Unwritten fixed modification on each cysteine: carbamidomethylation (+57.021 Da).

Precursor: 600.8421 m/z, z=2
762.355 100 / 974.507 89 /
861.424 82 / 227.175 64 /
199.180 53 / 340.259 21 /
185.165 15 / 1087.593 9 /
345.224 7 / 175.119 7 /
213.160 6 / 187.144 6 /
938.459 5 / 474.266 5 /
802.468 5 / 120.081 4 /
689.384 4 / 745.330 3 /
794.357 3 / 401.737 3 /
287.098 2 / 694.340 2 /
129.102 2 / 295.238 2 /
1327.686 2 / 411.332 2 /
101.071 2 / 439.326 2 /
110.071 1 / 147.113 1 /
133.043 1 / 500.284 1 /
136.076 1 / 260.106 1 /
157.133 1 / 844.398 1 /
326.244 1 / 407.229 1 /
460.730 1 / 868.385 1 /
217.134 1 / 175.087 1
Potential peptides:
1) LLLVCQEGLR: secure
Modifications: only the fixed ones
Chemical formula: C52H93N15O15S
Share of listed intensity explained: 90%
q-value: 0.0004
Order not fixed by the main ion series: C5-Q6, G8-L9
Explained peaks:
* 101.071 = imm. Q
* 133.043 = imm. C(cam)
* 175.119 = y1
* 185.165 = internal LV-CO
* 199.180 = a2
* 213.160 = internal LV
* 227.175 = b2
* 260.106 = internal VC
* 326.244 = internal LLV
* 340.259 = b3
* 345.224 = y3
* 411.332 = a4
* 439.326 = b4
* 474.266 = y4
* 745.330 = y6-NH3
* 762.355 = y6
* 844.398 = y7-NH3
* 861.424 = y7
* 974.507 = y8
* 1087.593 = y9

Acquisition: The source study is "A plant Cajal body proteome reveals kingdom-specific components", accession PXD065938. Species: Nicotiana benthamiana. Recorded for this sample: material: leaf nuclear fractions and isolated Cajal bodies; extract: fluorescence-activated sorted nuclei and particles, crosslink reversed; method: label-free, Orbitrap Exploris 480, top20 HCD; pooled peak list. Cleavage enzyme: trypsin. Where isotope peaks gave a fragment's charge, it was converted to its singly charged m/z.